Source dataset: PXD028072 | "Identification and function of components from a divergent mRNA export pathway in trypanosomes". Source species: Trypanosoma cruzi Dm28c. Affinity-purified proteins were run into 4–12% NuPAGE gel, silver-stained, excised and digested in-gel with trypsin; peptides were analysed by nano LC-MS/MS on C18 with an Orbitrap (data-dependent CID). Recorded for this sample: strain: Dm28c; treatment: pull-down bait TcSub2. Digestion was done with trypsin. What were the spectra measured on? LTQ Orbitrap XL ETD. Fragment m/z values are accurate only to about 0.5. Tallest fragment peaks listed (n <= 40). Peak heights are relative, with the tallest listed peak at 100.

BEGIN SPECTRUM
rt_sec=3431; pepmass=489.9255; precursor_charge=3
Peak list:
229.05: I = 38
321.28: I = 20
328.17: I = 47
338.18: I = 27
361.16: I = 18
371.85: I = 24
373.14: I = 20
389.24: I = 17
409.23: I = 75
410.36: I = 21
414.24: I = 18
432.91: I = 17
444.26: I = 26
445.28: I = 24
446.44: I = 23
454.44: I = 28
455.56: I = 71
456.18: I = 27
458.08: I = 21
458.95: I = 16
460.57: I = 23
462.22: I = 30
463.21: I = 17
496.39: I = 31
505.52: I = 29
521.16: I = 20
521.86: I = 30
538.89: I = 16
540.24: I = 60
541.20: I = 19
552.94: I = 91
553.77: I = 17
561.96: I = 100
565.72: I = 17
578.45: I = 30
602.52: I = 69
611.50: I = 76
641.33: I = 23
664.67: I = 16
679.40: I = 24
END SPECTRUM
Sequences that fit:
- NNVLTIATTMAYR [99%]
Share of listed intensity explained: 28%
Residues whose order the peaks leave open: V3-A7, Y12-R13
Peak assignments:
229.05  b2
328.17  b3 or b6++
338.18  y2
371.85  y6++
409.23  y3
410.36  y3 M+1
414.24  b8++
540.24  y4
541.20  y4 M+1
565.72  b11++
641.33  y5